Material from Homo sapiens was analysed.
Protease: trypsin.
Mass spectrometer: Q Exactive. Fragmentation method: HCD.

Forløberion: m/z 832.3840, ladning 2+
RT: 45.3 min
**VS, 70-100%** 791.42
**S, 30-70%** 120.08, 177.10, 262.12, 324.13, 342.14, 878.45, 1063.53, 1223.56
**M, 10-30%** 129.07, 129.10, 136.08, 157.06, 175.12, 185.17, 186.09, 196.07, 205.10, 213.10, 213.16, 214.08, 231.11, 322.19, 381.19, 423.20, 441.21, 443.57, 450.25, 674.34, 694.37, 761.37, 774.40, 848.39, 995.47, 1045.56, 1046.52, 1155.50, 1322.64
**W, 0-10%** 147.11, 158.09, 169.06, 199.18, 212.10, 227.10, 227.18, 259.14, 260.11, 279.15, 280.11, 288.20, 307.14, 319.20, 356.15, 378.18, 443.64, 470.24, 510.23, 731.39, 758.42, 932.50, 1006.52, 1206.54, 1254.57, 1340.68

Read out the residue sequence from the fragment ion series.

Precursor at m/z 832.3840 and 2+, hence neutral mass 1662.753 Da.

y ions in order from the C-terminus, measured from water plus a proton (19.018):
y1 175.12: +156.10 = R
y2 322.19: +147.07 = F
y3 450.25: +128.06 = Q
y5 694.37: +244.12 = possibly F + P, or L/I + M (order not shown)
y6 791.42: +97.05 = P
y7 878.45: +87.03 = S
y8 1006.52: +128.07 = Q
y9 1063.53: +57.01 = G
y10 1223.56: +160.03 = C(+57.02)
y11 1322.64: +99.08 = V
The gap from the last y ion to the whole peptide (MH+) is 341.12, which corresponds to a stretch of undetermined residues

b ions read from the N-terminal end; the starting point is a proton (1.007):
b1 157.06: +156.05 = Q with the terminal +27.99
b2 214.08: +57.02 = G
b3 342.14: +128.06 = Q
b4 441.21: +99.07 = V

These singly charged ions give only part of the sequence: (fo)-QGQVC(cam)GQSP[244.12 Da]QFR.

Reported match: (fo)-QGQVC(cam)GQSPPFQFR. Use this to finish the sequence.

Gap 244.12 -> PF (244.121)
Its calculated mass is 1662.757 Da, and the precursor gives 1662.753.

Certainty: 0.90
Fragment assignments:
- 120.08: immonium F
- 129.07: a1
- 157.06: b1
- 158.09: y1-NH3
- 175.12: y1
- 186.09: a2
- 196.07: b2-H2O
- 214.08: b2
- 260.11: int(VC(cam))
- 322.19: y2
- 324.13: b3-H2O
- 342.14: b3
- 423.20: b4-H2O
- 441.21: b4
- 450.25: y3
- 470.24: int(PPFQ)
- 694.37: y5
- 774.40: y6-NH3
- 791.42: y6
- 878.45: y7
- 1006.52: y8
- 1063.53: y9
- 1206.54: y10-NH3
- 1223.56: y10
- 1322.64: y11